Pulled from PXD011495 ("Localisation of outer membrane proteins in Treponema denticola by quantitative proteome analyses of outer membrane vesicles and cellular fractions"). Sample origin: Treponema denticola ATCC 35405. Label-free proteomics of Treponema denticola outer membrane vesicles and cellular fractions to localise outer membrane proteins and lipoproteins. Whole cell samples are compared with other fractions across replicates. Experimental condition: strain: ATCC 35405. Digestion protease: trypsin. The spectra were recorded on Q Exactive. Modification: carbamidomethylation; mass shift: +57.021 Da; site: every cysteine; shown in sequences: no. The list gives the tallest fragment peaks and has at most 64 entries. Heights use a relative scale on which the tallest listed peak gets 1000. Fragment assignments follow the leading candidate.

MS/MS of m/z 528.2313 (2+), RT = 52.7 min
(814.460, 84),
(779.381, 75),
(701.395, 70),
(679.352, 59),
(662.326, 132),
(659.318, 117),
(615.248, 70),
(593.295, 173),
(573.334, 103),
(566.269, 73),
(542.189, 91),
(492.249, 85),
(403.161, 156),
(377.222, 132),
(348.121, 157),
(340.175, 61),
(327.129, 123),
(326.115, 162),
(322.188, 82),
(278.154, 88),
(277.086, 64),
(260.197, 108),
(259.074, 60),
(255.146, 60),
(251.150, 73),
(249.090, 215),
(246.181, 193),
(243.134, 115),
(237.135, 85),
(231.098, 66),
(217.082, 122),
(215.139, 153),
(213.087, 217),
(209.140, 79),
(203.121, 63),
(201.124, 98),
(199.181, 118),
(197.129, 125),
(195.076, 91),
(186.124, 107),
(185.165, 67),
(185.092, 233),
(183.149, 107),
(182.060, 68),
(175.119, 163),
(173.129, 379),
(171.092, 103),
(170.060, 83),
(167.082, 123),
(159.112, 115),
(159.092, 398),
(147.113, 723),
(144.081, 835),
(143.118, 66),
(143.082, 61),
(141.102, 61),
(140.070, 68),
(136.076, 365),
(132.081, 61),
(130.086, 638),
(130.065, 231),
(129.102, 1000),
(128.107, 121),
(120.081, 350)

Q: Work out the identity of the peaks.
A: 147.11 [y1+], 246.18 [y2+], 377.22 [y3+], 492.25 [y4+], 593.30 [y5+], 779.38 [y6+], 277.09 [b2+], 129.10 [y1-H2O+], 130.09 [y1-NH3+], 213.09 [b2-CH4SO+], 259.07 [b2-H2O+], 249.09 [a2+], 348.12 [internal TDM], 403.16 [internal WTD], 159.09 [immonium W]

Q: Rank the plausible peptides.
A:
#1 M[Oxidation]EWTDMVK - very high

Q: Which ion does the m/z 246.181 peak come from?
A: m/z 246.181 corresponds to y2+, i.e. the last 2 residues (VK), charge 1+.

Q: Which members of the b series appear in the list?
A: b2.

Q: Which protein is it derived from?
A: Chaperonin GroEL (groEL, Q73NH7), residues 483 to 490.

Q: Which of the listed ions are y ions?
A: y1, y2, y3, y4, y5 and y6.